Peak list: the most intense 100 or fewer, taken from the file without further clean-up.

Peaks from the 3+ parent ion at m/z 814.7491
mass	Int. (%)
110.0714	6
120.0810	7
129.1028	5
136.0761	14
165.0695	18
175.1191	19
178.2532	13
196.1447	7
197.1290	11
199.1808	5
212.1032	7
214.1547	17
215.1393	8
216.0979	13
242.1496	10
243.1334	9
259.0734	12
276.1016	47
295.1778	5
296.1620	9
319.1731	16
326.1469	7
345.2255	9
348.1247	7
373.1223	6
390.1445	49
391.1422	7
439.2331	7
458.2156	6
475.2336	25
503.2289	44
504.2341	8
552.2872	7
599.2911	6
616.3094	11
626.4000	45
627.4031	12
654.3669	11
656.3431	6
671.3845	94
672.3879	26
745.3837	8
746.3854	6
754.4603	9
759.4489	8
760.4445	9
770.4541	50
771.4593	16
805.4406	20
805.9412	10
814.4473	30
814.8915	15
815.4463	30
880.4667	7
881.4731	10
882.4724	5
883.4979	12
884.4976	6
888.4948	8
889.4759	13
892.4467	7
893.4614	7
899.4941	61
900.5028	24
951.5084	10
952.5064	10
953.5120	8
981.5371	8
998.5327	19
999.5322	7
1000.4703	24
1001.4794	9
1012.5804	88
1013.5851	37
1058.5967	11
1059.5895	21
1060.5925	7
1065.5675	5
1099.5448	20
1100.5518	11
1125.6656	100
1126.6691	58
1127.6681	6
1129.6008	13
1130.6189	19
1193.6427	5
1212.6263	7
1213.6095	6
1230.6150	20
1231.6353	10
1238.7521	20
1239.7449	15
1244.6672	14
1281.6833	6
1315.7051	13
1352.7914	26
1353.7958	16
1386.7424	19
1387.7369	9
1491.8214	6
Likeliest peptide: IEIYHTDQVITMDEQPALGLR
Est. probability: 99%
Lower-ranked matches: n/a
Intensity explained: 16% | Bonds covered: 11 of 20 | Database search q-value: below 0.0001 | Precursor neutral mass: 2441.225 Da
What each peak is:
mz,ion
626.4000,y6
1000.4703,b8
1099.5448,b9
1230.6150,y11
175.1191,y1
998.5327,y9
136.0761,imm Y
627.4031,y6 iso1
883.4979,y8
1100.5518,b9 iso1
754.4603,y7
243.1334,b2
1001.4794,b8 iso1
345.2255,y3
215.1393,a2
1212.6263,b10
999.5322,y9 iso1
1213.6095,y11-NH3
656.3431,b5
110.0714,imm H
884.4976,y8 iso1
Looks chimeric with: M[Oxidation]QNILLEVPVGVSGR, 2+, precursor 814.45. Ions: b2 276.1016, y3 319.1731, b3 390.1445, b4 503.2289, b5 616.3094, y7 671.3845, y8 770.4541, y9 899.4941, y10 1012.5804, y11 1125.6656, y12 1238.7521, y13 1352.7914

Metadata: Sample: Moorella thermoacetica ATCC 39073. Proteins were proteolysed with trypsin. The measurements used Orbitrap Fusion Lumos as the mass spectrometer and HCD for fragmentation.